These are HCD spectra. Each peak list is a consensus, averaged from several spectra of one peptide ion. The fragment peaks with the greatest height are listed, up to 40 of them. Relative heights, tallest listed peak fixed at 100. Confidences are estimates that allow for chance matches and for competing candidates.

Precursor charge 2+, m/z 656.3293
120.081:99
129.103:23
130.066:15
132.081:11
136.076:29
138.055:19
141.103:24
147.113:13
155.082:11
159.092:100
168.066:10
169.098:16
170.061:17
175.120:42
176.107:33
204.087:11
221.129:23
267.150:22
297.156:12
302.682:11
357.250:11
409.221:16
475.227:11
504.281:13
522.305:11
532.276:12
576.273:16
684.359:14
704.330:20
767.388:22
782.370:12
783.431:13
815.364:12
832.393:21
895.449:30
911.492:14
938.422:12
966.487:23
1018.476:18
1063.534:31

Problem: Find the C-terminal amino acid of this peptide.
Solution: R = arginine.

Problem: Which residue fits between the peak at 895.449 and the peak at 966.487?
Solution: The match is alanine (A): gap 71.038, residue mass 71.037.

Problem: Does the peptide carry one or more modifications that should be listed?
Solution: No, there is none to report.

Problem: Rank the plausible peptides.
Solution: FTPAQNMIFSR
Match probability: 99%
Close rivals: nothing close

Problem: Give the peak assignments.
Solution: imm. F (120.081), y1 (175.120), a2 (221.129), int PAQ (297.156), y3 (409.221), y4 (522.305), y9^2 (532.276), y6 (767.388), y7 (895.449), y8 (966.487), y9 (1063.534)